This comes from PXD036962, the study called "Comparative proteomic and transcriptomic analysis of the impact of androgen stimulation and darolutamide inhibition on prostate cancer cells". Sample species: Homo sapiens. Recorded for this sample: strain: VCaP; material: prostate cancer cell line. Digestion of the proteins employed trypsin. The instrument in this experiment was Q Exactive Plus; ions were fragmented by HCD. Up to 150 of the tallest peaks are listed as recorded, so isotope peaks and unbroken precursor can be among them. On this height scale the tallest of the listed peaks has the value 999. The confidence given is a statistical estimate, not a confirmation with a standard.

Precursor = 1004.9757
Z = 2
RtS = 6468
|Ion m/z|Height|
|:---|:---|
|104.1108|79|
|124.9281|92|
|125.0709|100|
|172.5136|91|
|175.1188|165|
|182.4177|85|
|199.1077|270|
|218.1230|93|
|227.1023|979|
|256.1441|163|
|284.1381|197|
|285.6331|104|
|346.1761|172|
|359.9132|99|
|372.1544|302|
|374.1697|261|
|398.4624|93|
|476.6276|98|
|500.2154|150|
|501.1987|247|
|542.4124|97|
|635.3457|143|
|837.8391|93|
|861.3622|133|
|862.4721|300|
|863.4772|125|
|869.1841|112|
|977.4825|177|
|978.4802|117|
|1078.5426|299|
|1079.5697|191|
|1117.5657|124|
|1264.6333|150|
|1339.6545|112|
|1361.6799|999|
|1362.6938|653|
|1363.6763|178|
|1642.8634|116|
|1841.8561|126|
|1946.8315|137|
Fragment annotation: 1361.6799 y(11); 1362.6938 y(11) iso1; 372.1544 b(3); 862.4721 y(7); 1078.5426 y(9); 374.1697 PEF internal; 501.1987 b(4); 977.4825 y(8); 175.1188 y(1); 1264.6333 y(10); 500.2154 PWTD internal; 635.3457 y(5); 863.4772 y(7) iso1; 978.4802 y(8) iso1
Assignment: (-17.03)-QYPEFPWTDVQAEIFR, probability 0.99
Modified residues: cyclisation to pyroglutamate on the N-terminus; Elemental formula: C96H129N21O27; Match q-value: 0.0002; From protein: Tubulin--tyrosine ligase-like protein 12 (TTLL12, Q14166); Position in protein: 538-553; Species: Homo sapiens; Neutral mass: 2007.937 Da; Residues the ladder does not order: Q1-P3, V10-Q11, A12-F15